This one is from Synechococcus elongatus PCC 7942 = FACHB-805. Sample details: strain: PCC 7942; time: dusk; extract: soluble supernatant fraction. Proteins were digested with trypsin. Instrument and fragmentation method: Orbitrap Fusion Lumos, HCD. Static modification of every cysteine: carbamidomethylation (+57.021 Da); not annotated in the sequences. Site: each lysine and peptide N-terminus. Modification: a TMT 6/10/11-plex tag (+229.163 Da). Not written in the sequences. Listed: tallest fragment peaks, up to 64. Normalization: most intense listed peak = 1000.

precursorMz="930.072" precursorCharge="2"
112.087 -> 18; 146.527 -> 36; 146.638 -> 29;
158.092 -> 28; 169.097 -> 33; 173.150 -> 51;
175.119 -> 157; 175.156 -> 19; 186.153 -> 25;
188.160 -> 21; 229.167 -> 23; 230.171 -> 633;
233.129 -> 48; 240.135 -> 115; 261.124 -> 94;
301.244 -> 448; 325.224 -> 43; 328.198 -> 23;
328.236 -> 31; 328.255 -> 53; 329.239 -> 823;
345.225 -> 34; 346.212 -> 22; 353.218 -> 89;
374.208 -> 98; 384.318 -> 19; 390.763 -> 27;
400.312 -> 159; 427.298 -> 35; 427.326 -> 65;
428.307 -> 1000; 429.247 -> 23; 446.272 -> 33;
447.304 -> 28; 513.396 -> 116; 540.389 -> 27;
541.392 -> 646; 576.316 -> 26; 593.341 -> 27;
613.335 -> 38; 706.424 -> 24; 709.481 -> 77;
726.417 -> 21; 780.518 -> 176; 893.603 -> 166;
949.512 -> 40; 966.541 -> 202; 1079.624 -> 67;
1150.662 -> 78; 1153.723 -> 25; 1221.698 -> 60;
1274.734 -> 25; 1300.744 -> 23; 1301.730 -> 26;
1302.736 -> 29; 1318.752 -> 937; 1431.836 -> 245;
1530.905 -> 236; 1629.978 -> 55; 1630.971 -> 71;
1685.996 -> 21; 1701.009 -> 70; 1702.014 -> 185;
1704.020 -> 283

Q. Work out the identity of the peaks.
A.
- b2, 428.307
- y12, 1318.752
- b1, 329.239
- b3, 541.392
- whole tag, 230.171
- a1, 301.244
- y13, 1431.836
- y14, 1530.905
- y8, 966.541
- b6, 780.518
- b7, 893.603
- a2, 400.312
- y1, 175.119
- a3, 513.396
- internal-PAA, 240.135
- internal-LPY, 374.208
- internal-PY, 261.124
- internal-LPAA, 353.218
- y10, 1150.662
- b5, 709.481
- y9, 1079.624
- y11, 1221.698
- internal-PY-CO, 233.129
- y8-NH3, 949.512
- internal-PAALPY, 613.335
- y3, 345.225
- y4, 446.272
- internal-PA, 169.097
- y12-NH3 M+1, 1302.736
- y1-NH3, 158.092
- y5, 593.341
- y12-NH3, 1301.730
- y5-NH3, 576.316
- b9, 1153.723
- y6, 706.424
- y4-NH3, 429.247
- y3-NH3, 328.198
- y12-H2O, 1300.744
- R-NH3 immonium, 112.087

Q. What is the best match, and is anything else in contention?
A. {"VVLPAALPYIFTGLR": "99%"}

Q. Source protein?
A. Bicarbonate transport system permease protein CmpB (cmpB, Q55106), residues 196 to 210.